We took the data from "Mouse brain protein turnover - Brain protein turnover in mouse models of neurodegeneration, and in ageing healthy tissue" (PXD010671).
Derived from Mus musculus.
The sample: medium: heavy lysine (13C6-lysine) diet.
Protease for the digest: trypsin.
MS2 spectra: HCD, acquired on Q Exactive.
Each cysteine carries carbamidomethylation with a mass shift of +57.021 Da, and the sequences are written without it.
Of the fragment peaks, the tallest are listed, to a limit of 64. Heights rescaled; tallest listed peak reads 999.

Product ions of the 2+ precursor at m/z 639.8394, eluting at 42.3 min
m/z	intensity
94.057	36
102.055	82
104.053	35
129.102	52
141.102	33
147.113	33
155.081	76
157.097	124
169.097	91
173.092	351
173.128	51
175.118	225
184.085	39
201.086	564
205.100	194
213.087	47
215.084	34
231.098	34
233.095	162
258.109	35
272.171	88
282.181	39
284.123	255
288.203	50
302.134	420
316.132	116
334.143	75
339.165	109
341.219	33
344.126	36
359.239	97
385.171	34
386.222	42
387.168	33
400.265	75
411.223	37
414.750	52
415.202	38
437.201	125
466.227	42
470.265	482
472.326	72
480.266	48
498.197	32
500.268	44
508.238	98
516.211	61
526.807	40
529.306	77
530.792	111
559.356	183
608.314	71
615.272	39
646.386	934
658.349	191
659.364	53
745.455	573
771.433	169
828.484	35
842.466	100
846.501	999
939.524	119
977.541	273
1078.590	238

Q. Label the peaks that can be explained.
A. y1 +R at 175.118, y2 +I at 288.203, y3 +A at 359.239, y4 +L at 472.326, y5 +S at 559.356, y6 +S at 646.386, y7 +V at 745.455, y8 +T at 846.501, y9 +M at 977.541, y10 +T at 1078.590, b2 +AE at 201.086, b3 +T at 302.134, y8-18 at 828.484, y8-18(2+) at 414.750, y9-18(2+) at 480.266, y10-18(2+) at 530.792, b3-18 at 284.123, b5-18 at 516.211, a2 at 173.092, internal TM-28 at 205.100, internal ET-18 at 213.087, internal TM-18 at 215.084, internal ET at 231.098, internal TM at 233.095, internal TMT-18 at 316.132, internal TMT at 334.143, immonium E at 102.055, immonium M at 104.053

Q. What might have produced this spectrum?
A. AETMTVSSLAIR [0.99]